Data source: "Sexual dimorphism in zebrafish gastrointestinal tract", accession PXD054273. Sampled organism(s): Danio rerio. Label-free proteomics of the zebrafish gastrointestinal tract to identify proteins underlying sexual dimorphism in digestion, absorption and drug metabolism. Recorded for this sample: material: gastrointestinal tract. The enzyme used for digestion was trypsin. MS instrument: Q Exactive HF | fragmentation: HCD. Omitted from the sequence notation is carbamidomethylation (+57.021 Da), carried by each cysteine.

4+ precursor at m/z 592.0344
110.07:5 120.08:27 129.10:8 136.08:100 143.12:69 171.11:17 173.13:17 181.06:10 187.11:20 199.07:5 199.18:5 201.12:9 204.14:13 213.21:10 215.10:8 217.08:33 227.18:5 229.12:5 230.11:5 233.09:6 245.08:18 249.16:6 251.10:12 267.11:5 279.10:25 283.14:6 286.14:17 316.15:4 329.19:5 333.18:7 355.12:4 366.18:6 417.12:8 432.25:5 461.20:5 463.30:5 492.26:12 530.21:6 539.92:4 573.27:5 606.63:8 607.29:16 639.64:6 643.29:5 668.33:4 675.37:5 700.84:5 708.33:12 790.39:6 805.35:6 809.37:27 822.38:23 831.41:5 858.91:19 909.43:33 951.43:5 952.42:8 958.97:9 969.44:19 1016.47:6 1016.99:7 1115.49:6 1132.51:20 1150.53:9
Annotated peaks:
mz,ion
136.08,imm(Y)
143.12,a2
909.43,y16^2+
809.37,y14^2+
279.10,int. YD
187.11,y2-NH3
858.91,y15^2+
286.14,int. VEG
173.13,int. VT-CO
171.11,b2
204.14,y2
251.10,int. YD-CO
1150.53,y10
201.12,int. VT
958.97,y17^2+
215.10,int. DV
129.10,y1-H2O
606.63,y16^3+
333.18,y3
1016.99,b18^2+
790.39,y7
1016.47,y18^2+
639.64,y17^3+
432.25,y4
110.07,imm(H)
700.84,y12^2+
675.37,y6
229.12,int. LD
316.15,y3-NH3
355.12,int. GCH
539.92,y14^3+
Best match: GLYDVTVGCHLSCLDDKVEGK
Conf.: 99%
Precursor mass error: -0.2 ppm | Intensity explained: 60% | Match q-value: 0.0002 | Organism: Danio rerio | Observed mass: 2364.108 Da | Order not fixed by the main ion series: G1-L2, G8-C9, H10-L11, S12-L14, D16-K17, G20-K21